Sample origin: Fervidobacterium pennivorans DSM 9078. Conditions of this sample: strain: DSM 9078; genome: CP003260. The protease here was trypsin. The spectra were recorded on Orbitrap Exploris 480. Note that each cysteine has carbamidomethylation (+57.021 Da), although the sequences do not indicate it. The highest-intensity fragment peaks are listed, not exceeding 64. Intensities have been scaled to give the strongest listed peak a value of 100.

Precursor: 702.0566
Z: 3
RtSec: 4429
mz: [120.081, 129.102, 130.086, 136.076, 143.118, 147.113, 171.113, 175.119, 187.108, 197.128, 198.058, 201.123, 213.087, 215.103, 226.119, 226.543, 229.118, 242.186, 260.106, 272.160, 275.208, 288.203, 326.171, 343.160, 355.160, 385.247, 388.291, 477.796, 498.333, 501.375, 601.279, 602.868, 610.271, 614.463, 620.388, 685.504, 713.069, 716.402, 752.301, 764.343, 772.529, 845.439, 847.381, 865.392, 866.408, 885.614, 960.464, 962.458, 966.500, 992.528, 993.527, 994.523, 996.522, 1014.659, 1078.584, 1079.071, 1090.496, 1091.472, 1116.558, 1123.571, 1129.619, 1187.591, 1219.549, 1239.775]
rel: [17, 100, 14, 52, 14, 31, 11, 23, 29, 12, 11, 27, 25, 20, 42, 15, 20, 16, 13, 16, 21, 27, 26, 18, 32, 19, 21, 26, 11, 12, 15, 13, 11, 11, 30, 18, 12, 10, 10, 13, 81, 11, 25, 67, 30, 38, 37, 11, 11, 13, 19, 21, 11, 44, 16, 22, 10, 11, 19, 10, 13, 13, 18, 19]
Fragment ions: y1 +K 147.113; y2 +K 275.208; y3 +L 388.291; y4 +I 501.375; y5 +L 614.463; y6 +A 685.504; y7 +S 772.529; y8 +I 885.614; y9 +E 1014.659; y11 +PQ 1239.775; y11(2+) 620.388; b2 +ID 229.118; b5 +DKE 601.279; b6 +Y 764.343; b7 +T 865.392; b8 +P 962.458; b9 +Q 1090.496; b10 +E 1219.549; b10(2+) 610.271; y1-18 129.102; y1-17 130.086; b7-18 847.381; a2 201.123; PQ internal 226.119; LK internal 242.186; ISA internal 272.160; PQE internal 355.160; ISAL internal 385.247; imm Y 136.076
Shortlist:
1. IDDKEYTPQEISALILKK (0.99)
Share of listed intensity explained: 58%
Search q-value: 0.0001
Protein match: Chaperone protein DnaK (dnaK, H9UDN2)
Precursor neutral mass: 2103.148 Da
Order not shown by the fragments: I1-D2, D3-E5